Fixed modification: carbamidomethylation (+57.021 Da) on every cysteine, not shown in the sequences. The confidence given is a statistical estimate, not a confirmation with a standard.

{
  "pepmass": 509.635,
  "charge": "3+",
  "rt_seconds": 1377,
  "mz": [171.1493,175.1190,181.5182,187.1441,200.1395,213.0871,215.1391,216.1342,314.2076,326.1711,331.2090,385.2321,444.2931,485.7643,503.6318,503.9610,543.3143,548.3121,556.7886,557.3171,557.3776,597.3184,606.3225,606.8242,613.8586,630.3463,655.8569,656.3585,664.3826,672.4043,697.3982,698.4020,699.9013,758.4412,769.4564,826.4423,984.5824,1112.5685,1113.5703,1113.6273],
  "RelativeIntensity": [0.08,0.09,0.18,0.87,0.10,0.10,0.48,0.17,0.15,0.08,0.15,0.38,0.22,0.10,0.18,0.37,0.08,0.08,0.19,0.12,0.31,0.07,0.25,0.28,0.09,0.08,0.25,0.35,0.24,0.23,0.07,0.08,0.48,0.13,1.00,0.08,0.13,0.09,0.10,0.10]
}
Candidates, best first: {"KATIESKPDILGVR": "99%"}
Bond coverage: 12 of 13
Protein: Uncharacterized protein (CHLRE_16g650450v5, A0A2K3CSS5)
Location: 14-27
Observed mass: 1525.883 Da
Fragment matches: y1 175.1190; b2 200.1395; int PD 213.0871; int SK 216.1342; int PDI 326.1711; y3 331.2090; y7(2+) 385.2321; y4 444.2931; b9(2+) 485.7643; p-H2O(3+) 503.6318; p-NH3(3+) 503.9610; b5 543.3143; y10-H2O(2+) 548.3121; y10(2+) 557.3171; y5 557.3776; y11(2+) 613.8586; b6 630.3463; y12(2+) 664.3826; y6 672.4043; y13(2+) 699.9013; b7 758.4412; y7 769.4564; y9 984.5824; y10 1113.6273
Likely also present: TLVVGTQEGLHATAK, charge 3, m/z 508.95; its peaks: b2 215.1391; b3 314.2076; y7 697.3982; y8 826.4423; y11 1112.5685

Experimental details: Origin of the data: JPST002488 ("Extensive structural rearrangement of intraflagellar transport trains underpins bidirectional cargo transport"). The specimen is from Chlamydomonas reinhardtii. Recorded for this sample: strain: CC-4422 (dhc1b-3, mt+); genotype: dhc1b-3 temperature-sensitive dynein-2 heavy chain mutant; material: cilia; treatment: 34 °C for 10 hours, in situ DSSO cross-linking; medium: Tris-acetate-phosphate (TAP); extract: DSSO cross-linked peptides, size exclusion chromatography fraction; fraction: SEC C4. Protein digestion was performed with trypsin. The instrument was Orbitrap Eclipse.